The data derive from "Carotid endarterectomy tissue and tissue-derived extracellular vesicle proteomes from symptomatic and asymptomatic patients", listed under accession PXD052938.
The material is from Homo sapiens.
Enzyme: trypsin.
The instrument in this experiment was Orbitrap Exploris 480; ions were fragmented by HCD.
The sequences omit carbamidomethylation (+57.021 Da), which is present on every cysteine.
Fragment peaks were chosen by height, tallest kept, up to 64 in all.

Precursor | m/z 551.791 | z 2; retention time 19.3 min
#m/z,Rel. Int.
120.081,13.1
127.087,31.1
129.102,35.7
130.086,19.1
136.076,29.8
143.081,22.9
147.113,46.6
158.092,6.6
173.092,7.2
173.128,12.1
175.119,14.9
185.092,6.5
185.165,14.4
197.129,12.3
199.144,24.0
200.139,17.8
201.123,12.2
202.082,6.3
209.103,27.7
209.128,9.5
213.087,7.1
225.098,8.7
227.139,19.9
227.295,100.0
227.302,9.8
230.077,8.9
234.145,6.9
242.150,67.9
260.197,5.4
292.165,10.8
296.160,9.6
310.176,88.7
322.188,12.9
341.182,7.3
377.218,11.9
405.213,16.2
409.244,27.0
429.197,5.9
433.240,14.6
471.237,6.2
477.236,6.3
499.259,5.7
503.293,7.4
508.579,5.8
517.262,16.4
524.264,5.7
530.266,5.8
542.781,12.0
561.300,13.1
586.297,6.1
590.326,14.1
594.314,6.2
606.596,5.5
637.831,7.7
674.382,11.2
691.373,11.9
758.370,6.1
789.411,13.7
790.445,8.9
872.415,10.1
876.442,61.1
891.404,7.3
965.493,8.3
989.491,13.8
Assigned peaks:
- 147.11: y1 +K
- 561.30: y4 +REE
- 674.38: y5 +I
- 789.41: y6 +D
- 989.49: y8 +EA
- 429.20: b4
- 129.10: y1-H2O
- 130.09: y1-NH3
- 296.16: b3-H2O
- 341.18: b6-NH3²⁺
- 405.21: b7-H2O²⁺
- 542.78: prec-H2O²⁺
Top hit: LEADIREEK
Confidence in the match: 0.99
Intensity explained: 19% | Neutral mass: 1101.567 Da